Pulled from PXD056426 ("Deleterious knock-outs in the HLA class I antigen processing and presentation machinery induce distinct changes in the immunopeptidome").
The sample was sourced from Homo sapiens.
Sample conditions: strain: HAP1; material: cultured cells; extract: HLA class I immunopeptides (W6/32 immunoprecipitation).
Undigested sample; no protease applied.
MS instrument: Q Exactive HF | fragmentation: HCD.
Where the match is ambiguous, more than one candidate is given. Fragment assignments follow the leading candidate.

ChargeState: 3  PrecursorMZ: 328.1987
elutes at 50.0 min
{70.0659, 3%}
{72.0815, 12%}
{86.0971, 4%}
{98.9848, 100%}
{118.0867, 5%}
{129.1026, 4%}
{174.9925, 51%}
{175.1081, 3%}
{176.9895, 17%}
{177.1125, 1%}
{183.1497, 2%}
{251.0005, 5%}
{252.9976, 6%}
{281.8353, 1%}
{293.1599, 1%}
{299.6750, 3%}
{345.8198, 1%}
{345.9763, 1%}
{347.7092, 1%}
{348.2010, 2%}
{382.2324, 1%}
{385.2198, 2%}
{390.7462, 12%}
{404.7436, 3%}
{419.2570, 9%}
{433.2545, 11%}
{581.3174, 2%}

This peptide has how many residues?
Peptide length = 9 residues.

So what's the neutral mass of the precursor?
Result 981.574 Da; calc: (m/z − 1.00728) × 3.

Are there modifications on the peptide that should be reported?
No, none.

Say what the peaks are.
118.0867 is y1, 175.1081 is y2, 385.2198 is b3, 299.6750 is b5^2+, 348.2010 is b6^2+, 404.7436 is b7^2+, 433.2545 is b8^2+, 581.3174 is b5-NH3, 70.0659 is imm P, 72.0815 is imm V, 86.0971 is imm L/I

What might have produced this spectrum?
1. RLDGRPIGV [0.99]

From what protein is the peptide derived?
Immunoglobulin superfamily DCC subclass member 3 (IGDCC3, Q8IVU1), residues 273 to 281.

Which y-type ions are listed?
y1 and y2.

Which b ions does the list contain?
b3, b5, b6, b7 and b8.